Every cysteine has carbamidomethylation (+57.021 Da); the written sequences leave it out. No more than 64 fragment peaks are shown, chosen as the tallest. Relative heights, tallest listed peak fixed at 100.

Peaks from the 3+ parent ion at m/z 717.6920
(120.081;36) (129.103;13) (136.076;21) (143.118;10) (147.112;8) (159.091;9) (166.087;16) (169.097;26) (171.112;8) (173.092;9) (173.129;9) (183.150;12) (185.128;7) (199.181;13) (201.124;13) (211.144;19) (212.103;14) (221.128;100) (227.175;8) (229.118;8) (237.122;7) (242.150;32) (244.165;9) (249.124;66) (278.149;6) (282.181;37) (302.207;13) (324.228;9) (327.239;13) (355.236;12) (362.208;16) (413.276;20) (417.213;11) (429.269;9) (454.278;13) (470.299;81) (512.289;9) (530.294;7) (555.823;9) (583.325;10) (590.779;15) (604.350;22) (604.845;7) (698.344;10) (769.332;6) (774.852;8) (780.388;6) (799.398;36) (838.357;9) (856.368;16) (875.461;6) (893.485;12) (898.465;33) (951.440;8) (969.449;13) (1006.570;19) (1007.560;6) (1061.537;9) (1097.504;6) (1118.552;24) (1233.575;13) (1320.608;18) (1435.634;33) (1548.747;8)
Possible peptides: {"TFLAGLIDSDGYVTDEHGIK": "99%"}
Mods: none | Formula: C96H147N23O33 | Monoisotopic mass: 2150.0532 Da | Mass error: +0.5 ppm | Share of listed intensity explained: 53% | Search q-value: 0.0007 | From protein: V-type proton ATPase catalytic subunit A (VMA1, P17255) | Species: Saccharomyces cerevisiae | Neutral mass: 2150.054 Da | Termini: one end was not made by the enzyme
Fragment ions: 120.081 = immonium F, 129.103 = y1-H2O, 136.076 = immonium Y, 143.118 = internal-GL-CO, 147.112 = y1, 171.112 = internal-GL, 173.129 = internal-VT-CO, 185.128 = internal-LA, 199.181 = internal-LI-CO, 201.124 = internal-VT, 221.128 = a2, 227.175 = internal-LI, 229.118 = internal-ID, 242.150 = internal-LAG, 249.124 = b2, 355.236 = internal-LAGL, 362.208 = b3, 454.278 = y4, 583.325 = y5, 698.344 = y6, 799.398 = y7, 898.465 = y8, 1061.537 = y9, 1118.552 = y10, 1233.575 = y11, 1320.608 = y12, 1435.634 = y13

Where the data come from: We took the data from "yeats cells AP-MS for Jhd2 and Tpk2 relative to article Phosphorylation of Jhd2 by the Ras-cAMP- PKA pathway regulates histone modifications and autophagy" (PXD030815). This sample is of Saccharomyces cerevisiae origin. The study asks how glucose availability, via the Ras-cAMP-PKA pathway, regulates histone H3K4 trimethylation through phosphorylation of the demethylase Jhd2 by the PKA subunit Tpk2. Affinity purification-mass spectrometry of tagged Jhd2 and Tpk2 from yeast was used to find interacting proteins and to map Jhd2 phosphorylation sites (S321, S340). The sample: material: affinity-purified protein complexes from cell lysate; medium: YPD rich medium; time: grown to OD600 1.0; extract: anti-FLAG or IgG bead affinity purification, on-bead trypsin digest. The digesting enzyme was trypsin. Recorded with HCD fragmentation (instrument: Q Exactive HF).